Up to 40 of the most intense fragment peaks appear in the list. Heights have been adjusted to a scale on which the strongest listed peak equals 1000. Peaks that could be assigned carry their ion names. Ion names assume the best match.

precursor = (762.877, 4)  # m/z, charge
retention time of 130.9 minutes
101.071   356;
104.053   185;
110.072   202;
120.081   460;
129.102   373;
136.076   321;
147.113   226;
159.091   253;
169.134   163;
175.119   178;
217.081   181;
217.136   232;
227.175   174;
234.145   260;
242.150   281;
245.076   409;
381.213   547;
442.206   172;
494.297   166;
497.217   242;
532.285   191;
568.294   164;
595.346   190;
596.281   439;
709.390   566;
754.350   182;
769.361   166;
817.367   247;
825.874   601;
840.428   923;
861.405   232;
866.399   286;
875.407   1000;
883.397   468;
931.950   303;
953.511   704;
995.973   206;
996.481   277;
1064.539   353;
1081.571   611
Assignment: no reliable match

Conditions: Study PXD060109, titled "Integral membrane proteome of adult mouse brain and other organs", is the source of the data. The sample was prepared from Mus musculus. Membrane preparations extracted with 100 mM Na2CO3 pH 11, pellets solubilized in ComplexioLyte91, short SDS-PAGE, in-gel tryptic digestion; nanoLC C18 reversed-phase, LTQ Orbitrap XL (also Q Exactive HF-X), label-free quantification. Sample details: genotype: wild type; material: intestine; extract: integral membrane fraction (carbonate-extracted); time: adult. Peptides were generated by digestion with trypsin.